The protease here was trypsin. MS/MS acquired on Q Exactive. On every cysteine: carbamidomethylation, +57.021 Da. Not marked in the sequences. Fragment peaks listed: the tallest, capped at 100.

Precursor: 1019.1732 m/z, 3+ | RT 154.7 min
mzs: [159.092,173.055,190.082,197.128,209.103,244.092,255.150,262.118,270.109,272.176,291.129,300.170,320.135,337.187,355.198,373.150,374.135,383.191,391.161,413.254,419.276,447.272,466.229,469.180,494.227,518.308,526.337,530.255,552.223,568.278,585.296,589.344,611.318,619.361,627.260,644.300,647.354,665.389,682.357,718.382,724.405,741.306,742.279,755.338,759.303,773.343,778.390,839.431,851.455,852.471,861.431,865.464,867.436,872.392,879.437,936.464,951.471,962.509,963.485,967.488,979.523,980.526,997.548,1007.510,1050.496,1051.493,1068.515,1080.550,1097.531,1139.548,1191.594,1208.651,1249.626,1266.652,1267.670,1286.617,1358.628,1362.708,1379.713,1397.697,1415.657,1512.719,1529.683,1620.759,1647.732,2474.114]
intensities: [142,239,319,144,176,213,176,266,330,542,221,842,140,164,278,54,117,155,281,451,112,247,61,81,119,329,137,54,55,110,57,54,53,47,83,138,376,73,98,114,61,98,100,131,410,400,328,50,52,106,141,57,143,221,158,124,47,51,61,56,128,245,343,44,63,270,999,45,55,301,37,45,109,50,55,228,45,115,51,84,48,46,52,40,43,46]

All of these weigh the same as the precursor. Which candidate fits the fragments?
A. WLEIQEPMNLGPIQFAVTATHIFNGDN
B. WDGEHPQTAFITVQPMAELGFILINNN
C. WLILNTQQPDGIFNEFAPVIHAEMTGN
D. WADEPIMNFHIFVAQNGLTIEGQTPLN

Candidate C: WLILNTQQPDGIFNEFAPVIHAEMTGN. The b and y ions that match come to 2 for A, 0 for B, 15 for C and 1 for D.

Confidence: 99%
Assigned peaks:
* 190.082 = y2
* 291.129 = y3
* 759.303 = y7
* 872.392 = y8
* 1068.515 = y10
* 1139.548 = y11
* 1286.617 = y12
* 1415.657 = y13
* 1529.683 = y14
* 300.170 = b2
* 413.254 = b3
* 526.337 = b4
* 997.548 = b8
* 1266.652 = b11
* 1379.713 = b12
* 173.055 = y2-NH3
* 741.306 = y7-H2O
* 742.279 = y7-NH3
* 1050.496 = y10-H2O
* 1051.493 = y10-NH3
* 724.405 = b6-NH3
* 852.471 = b7-NH3
* 979.523 = b8-H2O
* 980.526 = b8-NH3
* 1249.626 = b11-NH3
* 1362.708 = b12-NH3
* 272.176 = a2
* 197.128 = int. PV
* 209.103 = int. HA
* 244.092 = int. NE
* 262.118 = int. FN
* 270.109 = int. PDG
* 373.150 = int. FNE-H2O
* 383.191 = int. PDGI
* 391.161 = int. FNE
* 447.272 = int. PVIH
* 518.308 = int. PVIHA
* 644.300 = int. PDGIFN
* 647.354 = int. PVIHAE
* 159.092 = imm W